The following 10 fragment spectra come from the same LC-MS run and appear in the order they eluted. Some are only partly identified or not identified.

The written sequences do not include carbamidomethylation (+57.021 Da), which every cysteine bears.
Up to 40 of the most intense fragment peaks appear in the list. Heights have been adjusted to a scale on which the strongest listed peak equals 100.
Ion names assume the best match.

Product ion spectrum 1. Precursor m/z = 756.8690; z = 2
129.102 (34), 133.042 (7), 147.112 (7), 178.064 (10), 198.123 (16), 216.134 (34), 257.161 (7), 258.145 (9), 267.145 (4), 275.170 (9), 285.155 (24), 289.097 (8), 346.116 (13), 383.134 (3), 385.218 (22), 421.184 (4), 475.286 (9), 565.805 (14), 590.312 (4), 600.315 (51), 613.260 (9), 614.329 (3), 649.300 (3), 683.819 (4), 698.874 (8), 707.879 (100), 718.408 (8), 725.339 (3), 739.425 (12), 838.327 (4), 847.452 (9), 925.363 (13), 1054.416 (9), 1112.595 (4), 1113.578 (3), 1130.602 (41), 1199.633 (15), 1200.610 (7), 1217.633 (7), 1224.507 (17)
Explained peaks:
147.112 → y1 +K
275.170 → y2 +Q
475.286 → y4 +SI
590.312 → y5 +D
718.408 → y6 +K
847.452 → y7 +E
1130.602 → y10 +PSV
565.805 → y10++
649.300 → y11++ +S[+79.9663]
216.134 → b2 +SK
383.134 → b3 +S[+79.9663]
683.819 → b12++
129.102 → y1-H2O
257.161 → y2-H2O
258.145 → y2-NH3
1112.595 → y10-H2O
1113.578 → y10-NH3
1199.633 → y11-H3PO4
600.315 → y11-H3PO4++
198.123 → b2-H2O
285.155 → b3-H3PO4
707.879 → p-H3PO4++
Match: SKS[+79.9663]PSVEKDSIQK
Confidence: confident

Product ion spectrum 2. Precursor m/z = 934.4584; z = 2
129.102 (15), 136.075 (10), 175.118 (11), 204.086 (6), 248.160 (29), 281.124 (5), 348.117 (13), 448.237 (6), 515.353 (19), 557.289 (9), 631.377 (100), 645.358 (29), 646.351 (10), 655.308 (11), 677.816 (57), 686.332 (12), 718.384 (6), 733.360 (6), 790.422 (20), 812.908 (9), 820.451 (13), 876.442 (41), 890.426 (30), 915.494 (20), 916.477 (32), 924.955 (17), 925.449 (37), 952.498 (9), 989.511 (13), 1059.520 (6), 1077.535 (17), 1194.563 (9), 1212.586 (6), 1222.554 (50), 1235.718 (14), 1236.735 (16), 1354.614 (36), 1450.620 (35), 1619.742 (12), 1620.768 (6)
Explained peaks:
248.160 → y2 +TK
645.358 → y6
1212.586 → y12
876.442 → y18++
655.308 → b7
1222.554 → b13
1619.742 → b17
129.102 → y1-H2O
1194.563 → y12-H2O
924.955 → p-H2O++
925.449 → p-NH3++
Match: DGAPSARPNGNGQPNSVTK via the M+1 peak
Confidence: possible

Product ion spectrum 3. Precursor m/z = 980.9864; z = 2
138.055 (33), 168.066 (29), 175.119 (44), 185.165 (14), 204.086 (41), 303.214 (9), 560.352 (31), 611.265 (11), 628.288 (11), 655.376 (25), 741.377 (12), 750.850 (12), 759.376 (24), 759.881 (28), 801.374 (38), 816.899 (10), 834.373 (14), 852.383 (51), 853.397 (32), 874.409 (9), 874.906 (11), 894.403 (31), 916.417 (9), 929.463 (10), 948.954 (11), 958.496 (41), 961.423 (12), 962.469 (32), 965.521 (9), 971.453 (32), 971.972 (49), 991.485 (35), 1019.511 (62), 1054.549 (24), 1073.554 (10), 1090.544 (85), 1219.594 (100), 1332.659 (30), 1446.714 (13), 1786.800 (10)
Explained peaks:
175.119 → y1 +R
303.214 → y2 +K
560.352 → y4 +EK
1019.511 → y9
1090.544 → y10 +A
1219.594 → y11 +E
1332.659 → y12 +I
1446.714 → y13 +N
759.376 → y14++ +A
816.899 → y15++ +D
874.409 → y16++ +D
628.288 → b6
741.377 → b7 +I
611.265 → b6-NH3
853.397 → b8-NH3
185.165 → a2
971.972 → p-NH3++
759.881 → y14++ 13C
874.906 → y16++ 13C
Match: LVDDANIEAGGTEDEKKR via the M+1 peak
Confidence: confident

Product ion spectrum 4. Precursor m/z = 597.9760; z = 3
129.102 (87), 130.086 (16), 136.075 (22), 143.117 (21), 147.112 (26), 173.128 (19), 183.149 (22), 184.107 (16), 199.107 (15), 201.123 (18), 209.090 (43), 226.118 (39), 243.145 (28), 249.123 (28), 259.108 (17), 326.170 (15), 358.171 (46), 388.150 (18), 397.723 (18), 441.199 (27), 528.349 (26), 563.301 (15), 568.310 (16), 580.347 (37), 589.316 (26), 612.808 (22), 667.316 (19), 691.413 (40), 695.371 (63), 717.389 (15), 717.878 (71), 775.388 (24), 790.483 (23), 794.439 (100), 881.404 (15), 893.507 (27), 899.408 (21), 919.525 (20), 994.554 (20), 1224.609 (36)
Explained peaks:
147.112 → y1 +K
695.371 → y5
794.439 → y6 +V
397.723 → y6++
893.507 → y7 +V
994.554 → y8 +T
129.102 → y1-H2O
130.086 → y1-NH3
881.404 → b9-H2O
Match: DEKPADAATVVPKREK and a potassium ion in place of a proton (+37.956 Da), position not fixed by the fragments
Confidence: possible

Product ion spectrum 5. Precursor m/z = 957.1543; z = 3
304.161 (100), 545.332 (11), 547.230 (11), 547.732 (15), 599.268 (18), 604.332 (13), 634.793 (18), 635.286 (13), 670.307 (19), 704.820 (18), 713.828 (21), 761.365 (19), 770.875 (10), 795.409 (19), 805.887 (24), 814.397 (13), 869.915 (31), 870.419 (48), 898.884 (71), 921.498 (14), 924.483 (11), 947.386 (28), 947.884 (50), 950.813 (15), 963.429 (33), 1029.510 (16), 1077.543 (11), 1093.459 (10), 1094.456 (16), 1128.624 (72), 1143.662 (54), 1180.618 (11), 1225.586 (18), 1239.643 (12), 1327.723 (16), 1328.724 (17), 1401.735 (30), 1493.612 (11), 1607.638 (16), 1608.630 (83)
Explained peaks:
604.332 → y5
1128.624 → y11
1327.723 → y13 +AQ
963.429 → b8
599.268 → b10++ +PH
634.793 → b11++ +A
670.307 → b12++ +A
713.828 → b13++ +S
805.887 → b15++ +LA
869.915 → b16++ +Q
704.820 → b13-H2O++
761.365 → b14-H2O++
870.419 → b16++ 13C
1328.724 → y13 13C
Match: EANRNNTYPHAASLAQPSGLAVSQELK via the M+3 peak
Confidence: probable

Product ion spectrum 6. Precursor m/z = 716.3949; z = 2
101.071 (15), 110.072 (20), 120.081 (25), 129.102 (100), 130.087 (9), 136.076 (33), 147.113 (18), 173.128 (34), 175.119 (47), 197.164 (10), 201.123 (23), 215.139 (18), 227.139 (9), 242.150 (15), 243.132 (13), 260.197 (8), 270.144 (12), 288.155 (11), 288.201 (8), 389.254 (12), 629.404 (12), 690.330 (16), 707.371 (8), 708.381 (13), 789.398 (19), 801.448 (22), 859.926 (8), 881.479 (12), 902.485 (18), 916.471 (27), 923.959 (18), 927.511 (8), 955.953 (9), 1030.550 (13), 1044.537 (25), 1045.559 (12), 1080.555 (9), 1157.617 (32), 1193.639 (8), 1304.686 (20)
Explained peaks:
175.119 → y1 +R
690.330 → y5
789.398 → y6 +V
902.485 → y7 +L
1030.550 → y8 +Q
201.123 → b2 +SI
288.155 → b3 +S
270.144 → b3-H2O
173.128 → a2
707.371 → p-NH3++
101.071 → Imm-Q
110.072 → Imm-H
136.076 → Imm-Y
Match: SISLQLVQSHYR via the M+1 peak
Confidence: confident

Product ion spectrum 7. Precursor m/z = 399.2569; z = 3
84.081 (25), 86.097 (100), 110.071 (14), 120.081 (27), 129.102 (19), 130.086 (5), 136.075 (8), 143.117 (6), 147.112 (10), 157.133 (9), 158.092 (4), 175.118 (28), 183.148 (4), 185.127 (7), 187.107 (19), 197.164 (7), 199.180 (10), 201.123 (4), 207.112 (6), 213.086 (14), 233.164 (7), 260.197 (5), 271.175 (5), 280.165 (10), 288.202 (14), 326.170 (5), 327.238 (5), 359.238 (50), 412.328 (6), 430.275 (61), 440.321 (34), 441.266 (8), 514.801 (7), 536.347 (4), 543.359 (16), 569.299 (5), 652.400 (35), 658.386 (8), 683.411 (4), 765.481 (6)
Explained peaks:
175.118 → y1 +R
288.202 → y2 +L
359.238 → y3 +A
430.275 → y4 +A
543.359 → y5 +L
658.386 → y6 +D
327.238 → b3 +KVV
440.321 → b4 +L
652.400 → b6 +PD
765.481 → b7 +L
158.092 → y1-NH3
271.175 → y2-NH3
412.328 → a4
157.133 → int. LA-CO
185.127 → int. LA
213.086 → int. PD
326.170 → int. LPD
84.081 → Imm-K-NH3
86.097 → Imm-L/I
Match: KVVLPDLAALR via the M+1 peak
Confidence: confident

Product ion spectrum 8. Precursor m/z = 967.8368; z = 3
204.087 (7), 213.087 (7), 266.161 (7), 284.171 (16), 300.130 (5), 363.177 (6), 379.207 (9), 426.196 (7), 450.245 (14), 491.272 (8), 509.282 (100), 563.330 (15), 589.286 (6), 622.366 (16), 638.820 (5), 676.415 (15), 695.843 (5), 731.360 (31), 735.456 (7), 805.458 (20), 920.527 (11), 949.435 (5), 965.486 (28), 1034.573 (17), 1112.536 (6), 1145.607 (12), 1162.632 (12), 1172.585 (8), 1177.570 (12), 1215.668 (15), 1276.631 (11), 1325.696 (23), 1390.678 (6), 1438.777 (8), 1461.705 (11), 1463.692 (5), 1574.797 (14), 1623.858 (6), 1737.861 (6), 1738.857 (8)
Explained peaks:
284.171 → y2 +HK
509.282 → y4 +PQ
622.366 → y5 +I
735.456 → y6 +I
920.527 → y8 +GQ
1034.573 → y9 +N
1162.632 → y10 +Q
1325.696 → y11 +Y
1438.777 → y12 +L
1623.858 → y14 +NA
1112.536 → y19++
379.207 → b4
450.245 → b5 +A
563.330 → b6 +L
676.415 → b7 +L
805.458 → b8 +E
965.486 → b9 +C
1177.570 → b11 +PD
589.286 → b11++
1276.631 → b12 +V
638.820 → b12++
1390.678 → b13 +N
695.843 → b13++
1461.705 → b14 +A
731.360 → b14++
1574.797 → b15 +L
1737.861 → b16 +Y
266.161 → y2-H2O
491.272 → y4-H2O
1145.607 → y10-NH3
213.087 → int. PD
300.130 → int. QNG
363.177 → int. PQH
426.196 → int. PDVN
1738.857 → b16 13C
Match: AVAHALLECPDVNALYQNGQIIPQHK via the M+2 peak
Confidence: confident

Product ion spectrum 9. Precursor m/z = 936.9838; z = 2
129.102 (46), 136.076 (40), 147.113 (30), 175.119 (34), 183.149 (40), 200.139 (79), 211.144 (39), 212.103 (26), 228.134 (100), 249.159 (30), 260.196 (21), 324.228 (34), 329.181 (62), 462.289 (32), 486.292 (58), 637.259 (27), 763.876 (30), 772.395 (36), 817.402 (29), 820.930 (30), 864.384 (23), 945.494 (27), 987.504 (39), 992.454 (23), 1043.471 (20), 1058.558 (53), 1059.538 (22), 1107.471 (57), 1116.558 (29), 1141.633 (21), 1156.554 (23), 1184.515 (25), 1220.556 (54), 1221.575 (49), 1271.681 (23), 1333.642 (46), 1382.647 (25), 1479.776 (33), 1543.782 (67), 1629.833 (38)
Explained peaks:
147.113 → y1 +K
637.259 → y5
864.384 → y7 +NI
992.454 → y8 +Q
1107.471 → y9 +D
1220.556 → y10 +L
1333.642 → y11 +L
1543.782 → y13 +PI
772.395 → y13++
228.134 → b2 +NI
329.181 → b3 +T
129.102 → y1-H2O
1043.471 → y9-CH4SO
1156.554 → y10-CH4SO
1479.776 → y13-CH4SO
763.876 → y13-NH3++
200.139 → a2
183.149 → int. PI-CO
211.144 → int. PI
324.228 → int. PIL
Match: NITPILLDQNINNM[+15.9949]DK via the M+1 peak
Confidence: confident

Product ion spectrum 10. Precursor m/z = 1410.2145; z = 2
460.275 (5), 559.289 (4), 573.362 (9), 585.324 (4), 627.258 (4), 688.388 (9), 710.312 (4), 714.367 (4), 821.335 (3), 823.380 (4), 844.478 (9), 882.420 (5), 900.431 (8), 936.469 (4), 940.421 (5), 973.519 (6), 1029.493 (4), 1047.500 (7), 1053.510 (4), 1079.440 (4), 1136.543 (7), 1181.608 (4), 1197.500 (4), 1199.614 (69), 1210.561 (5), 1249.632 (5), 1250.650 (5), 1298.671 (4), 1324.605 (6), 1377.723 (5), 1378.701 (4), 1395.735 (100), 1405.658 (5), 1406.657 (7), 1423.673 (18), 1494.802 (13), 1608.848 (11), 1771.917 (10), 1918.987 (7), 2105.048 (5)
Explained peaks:
460.275 → y4
573.362 → y5 +L
688.388 → y6 +D
844.478 → y8 +GV
973.519 → y9 +E
1199.614 → y11 +PE
1395.735 → y13 +PV
1494.802 → y14 +V
1608.848 → y15 +N
1771.917 → y16 +Y
1918.987 → y17 +F
2105.048 → y19 +GE
585.324 → b5
714.367 → b6 +E
900.431 → b8 +GE
1047.500 → b9 +F
1210.561 → b10 +Y
1324.605 → b11 +N
1423.673 → b12 +V
1181.608 → y11-H2O
1377.723 → y13-H2O
1378.701 → y13-NH3
882.420 → b8-H2O
1029.493 → b9-H2O
1405.658 → b12-H2O
1406.657 → b12-NH3
627.258 → int. PEEGVD
Match: LLTQEEGEFYNVPVPEEGVDLAELK via the M+1 peak
Confidence: confident

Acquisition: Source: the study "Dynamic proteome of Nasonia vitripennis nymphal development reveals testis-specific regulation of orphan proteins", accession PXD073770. organism=Nasonia vitripennis. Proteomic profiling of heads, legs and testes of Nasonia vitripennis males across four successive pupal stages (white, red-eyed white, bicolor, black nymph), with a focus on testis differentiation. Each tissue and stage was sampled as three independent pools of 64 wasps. Peptides were generated by digestion with trypsin. The mass spectrometer used for acquisition was Q Exactive HF.